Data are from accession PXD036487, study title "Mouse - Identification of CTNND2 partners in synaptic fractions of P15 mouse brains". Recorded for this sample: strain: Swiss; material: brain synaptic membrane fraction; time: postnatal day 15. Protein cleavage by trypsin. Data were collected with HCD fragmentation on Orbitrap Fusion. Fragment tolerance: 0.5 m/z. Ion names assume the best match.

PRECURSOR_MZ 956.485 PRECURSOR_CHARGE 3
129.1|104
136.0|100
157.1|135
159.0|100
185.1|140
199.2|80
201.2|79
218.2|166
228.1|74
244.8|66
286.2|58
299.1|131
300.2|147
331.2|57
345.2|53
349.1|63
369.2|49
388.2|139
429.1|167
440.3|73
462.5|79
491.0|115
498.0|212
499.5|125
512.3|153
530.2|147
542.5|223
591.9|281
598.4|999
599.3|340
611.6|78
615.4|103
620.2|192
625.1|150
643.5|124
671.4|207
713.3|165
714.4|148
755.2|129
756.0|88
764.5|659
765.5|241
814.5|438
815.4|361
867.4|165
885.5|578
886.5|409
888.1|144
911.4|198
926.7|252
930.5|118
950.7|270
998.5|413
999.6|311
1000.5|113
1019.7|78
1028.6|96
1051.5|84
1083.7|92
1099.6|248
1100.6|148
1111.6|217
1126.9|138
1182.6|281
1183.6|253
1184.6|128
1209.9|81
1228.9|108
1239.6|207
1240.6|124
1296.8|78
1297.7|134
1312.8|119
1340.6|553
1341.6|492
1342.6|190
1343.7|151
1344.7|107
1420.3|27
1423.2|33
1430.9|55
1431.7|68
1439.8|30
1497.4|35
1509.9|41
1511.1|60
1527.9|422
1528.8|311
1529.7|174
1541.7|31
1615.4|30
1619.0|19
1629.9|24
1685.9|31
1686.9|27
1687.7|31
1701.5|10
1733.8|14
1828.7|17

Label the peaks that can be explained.
129.1 y1-H2O, 201.2 y2-NH3, 218.2 y2, 286.2 b3, 331.2 y3, 388.2 y4, 440.3 b5, 591.9 b12++, 598.4 y6, 599.3 y6 13C, 713.3 y7, 764.5 y15++, 814.5 y8, 867.4 y9-H2O, 885.5 y9, 886.5 y9 13C, 911.4 b9, 926.7 b19-H2O++ or y19-H2O++, 950.7 p-H2O+++, 998.5 b10 or y10, 1019.7 y21-H2O++, 1028.6 y21++, 1099.6 y11, 1100.6 y11 13C, 1111.6 b11, 1182.6 b12, 1183.6 b12 13C, 1239.6 b13, 1340.6 b14, 1341.6 b14 13C, 1343.7 y13, 1344.7 y13 13C, 1430.9 y14, 1509.9 y15-H2O, 1527.9 y15, 1528.8 y15 13C, 1685.9 y17, 1686.9 y17 13C

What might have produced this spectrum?
MGPPGRESVSLAGTPSDETLATDPLGLAK - 0.99

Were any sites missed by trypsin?
1, located after R6.

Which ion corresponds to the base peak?
Peak at m/z 598.4, assigned y6: the last 6 residues (PLGLAK), charge 1+.

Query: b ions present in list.
b3, b5, b9, b11, b12, b13 and b14.

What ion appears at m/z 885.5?
The ion y9 accounts for m/z 885.5: the last 9 residues (ATDPLGLAK), charge 1+.